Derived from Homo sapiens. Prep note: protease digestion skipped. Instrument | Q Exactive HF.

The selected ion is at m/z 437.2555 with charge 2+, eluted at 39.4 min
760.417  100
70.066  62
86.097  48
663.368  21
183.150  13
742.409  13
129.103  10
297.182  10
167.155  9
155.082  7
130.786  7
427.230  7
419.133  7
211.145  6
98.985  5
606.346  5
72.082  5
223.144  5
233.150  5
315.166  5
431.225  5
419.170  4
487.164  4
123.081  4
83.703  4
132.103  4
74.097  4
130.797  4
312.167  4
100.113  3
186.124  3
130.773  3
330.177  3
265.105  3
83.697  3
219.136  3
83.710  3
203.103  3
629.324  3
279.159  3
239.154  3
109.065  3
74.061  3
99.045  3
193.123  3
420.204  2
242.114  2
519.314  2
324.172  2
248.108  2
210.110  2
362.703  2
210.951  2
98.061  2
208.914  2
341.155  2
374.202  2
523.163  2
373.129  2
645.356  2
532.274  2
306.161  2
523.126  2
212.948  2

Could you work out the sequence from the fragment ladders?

With a charge of 2+, the precursor at m/z 437.2555 amounts to 872.496 Da as a neutral molecule.

y series, C-terminal end first, starting from the mass of water plus a proton (19.018):
y1 132.103: +113.085 = L/I
y2 233.150: +101.047 = T
y 519.314: +286.164 = an unread stretch
y 606.346: +87.032 = S
y 663.368: +57.022 = G
y 760.417: +97.049 = P
Subtracting the last y ion from MH+: 113.09 = L/I

The b series is read from the N-terminus and starts from a proton (1.007):
b2 211.145: +210.138 = a gap that may be L/I + P (this step gives no order)
b 742.409: +531.264 = an unread stretch
The whole peptide (MH+ - H2O) lies 113.08 above the last b ion, matching L/I

What the steps support is LPGS[286.164 Da]TL; they leave the rest open. Mass does not tell L from I, so L stands for either.

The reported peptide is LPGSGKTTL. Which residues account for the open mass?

286.164: GKT, 286.164 by calculation
Peptide mass: 872.497 Da (calculated).

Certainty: 0.99
Labelled peaks: 70.066 is immonium P; 74.061 is immonium T; 86.097 is immonium L/I; 132.103 is y1; 155.082 is int(PG); 183.150 is a2; 186.124 is int(GK); 203.103 is int(TT); 211.145 is b2; 233.150 is y2; 242.114 is int(PGS); 330.177 is int(GSGK); 362.703 is b8-H2O 2+; 374.202 is int(SGKT); 427.230 is int(PGSGK); 519.314 is y5; 606.346 is y6; 645.356 is y7-H2O; 663.368 is y7; 742.409 is b8; 760.417 is y8